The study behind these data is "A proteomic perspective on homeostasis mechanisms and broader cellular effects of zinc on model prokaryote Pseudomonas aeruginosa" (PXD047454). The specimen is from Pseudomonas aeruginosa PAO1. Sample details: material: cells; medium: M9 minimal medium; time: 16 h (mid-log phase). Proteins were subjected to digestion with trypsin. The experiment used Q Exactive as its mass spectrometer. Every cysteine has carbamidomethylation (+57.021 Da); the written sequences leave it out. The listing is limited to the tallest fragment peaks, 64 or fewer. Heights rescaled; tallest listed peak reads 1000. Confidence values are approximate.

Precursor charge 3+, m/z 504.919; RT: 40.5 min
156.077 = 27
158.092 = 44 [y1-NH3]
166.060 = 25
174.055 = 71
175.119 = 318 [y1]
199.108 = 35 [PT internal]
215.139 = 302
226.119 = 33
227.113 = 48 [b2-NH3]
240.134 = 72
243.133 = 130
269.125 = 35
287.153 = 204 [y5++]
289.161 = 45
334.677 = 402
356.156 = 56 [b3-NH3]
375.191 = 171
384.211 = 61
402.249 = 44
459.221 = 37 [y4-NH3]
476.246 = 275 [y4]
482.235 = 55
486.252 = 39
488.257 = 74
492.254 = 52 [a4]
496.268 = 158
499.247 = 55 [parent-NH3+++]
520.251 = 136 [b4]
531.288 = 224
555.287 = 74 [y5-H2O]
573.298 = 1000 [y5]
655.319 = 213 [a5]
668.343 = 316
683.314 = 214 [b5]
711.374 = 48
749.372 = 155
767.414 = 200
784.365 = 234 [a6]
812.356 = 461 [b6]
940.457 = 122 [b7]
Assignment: SREFYEKPTAER, 99%
Elemental formula: C66H101N19O22
Calculated monoisotopic mass: 1511.7369 Da
Matched intensity: 57%
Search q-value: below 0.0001
From protein: Small ribosomal subunit protein bS21 (rpsU, Q9I5V8)
Taxon: Pseudomonas aeruginosa